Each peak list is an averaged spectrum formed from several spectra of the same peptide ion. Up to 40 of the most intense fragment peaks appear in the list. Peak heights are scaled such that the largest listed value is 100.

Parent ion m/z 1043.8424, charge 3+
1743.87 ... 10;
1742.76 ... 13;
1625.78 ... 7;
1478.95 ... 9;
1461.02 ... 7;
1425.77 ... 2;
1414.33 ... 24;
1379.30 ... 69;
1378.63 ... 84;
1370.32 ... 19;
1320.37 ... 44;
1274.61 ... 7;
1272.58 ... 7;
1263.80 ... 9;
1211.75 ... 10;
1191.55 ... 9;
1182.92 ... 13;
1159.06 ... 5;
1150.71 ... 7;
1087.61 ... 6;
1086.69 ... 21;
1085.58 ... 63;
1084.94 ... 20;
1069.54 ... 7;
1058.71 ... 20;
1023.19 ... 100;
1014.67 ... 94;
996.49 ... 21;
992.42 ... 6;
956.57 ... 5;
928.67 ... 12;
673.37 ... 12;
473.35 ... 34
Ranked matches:
1. [iTRAQ8plex]-ASYSTSIAPNEEDDANLDTTGSLVAQR | very likely
Mods: an iTRAQ 8-plex tag on the N-terminus | Elemental formula: C123[13C]7H209N36[15N]O52 | Theoretical neutral mass: 3128.5052 Da | Share of listed intensity explained: 75%
Ion assignments:
1743.87 ... 10 "n/a";
1742.76 ... 13 "n/a";
1625.78 ... 7 "n/a";
1478.95 ... 9 "n/a";
1461.02 ... 7 "y_14";
1425.77 ... 2 "b_11";
1414.33 ... 24 "b_25^2+";
1379.30 ... 69 "n/a";
1378.63 ... 84 "b_24^2+";
1370.32 ... 19 "n/a";
1320.37 ... 44 "b_23-H2O^2+";
1274.61 ... 7 "y_12";
1272.58 ... 7 "b_22^2+";
1263.80 ... 9 "b_22-H2O^2+";
1211.75 ... 10 "n/a";
1191.55 ... 9 "b_20-H2O^2+";
1182.92 ... 13 "b_9";
1159.06 ... 5 "n/a";
1150.71 ... 7 "n/a";
1087.61 ... 6 "n/a";
1086.69 ... 21 "b_8 isotope";
1085.58 ... 63 "b_8";
1084.94 ... 20 "n/a";
1069.54 ... 7 "n/a";
1058.71 ... 20 "y_20^2+";
1023.19 ... 100 "y_19^2+";
1014.67 ... 94 "b_7";
996.49 ... 21 "b_7-H2O";
992.42 ... 6 "n/a";
956.57 ... 5 "n/a";
928.67 ... 12 "b_15^2+";
673.37 ... 12 "y_6 or y_13^2+";
473.35 ... 34 "y_4"

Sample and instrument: Derived from Arabidopsis thaliana. Fragmentation type: CID. Fragment m/z values are accurate only to about 0.5.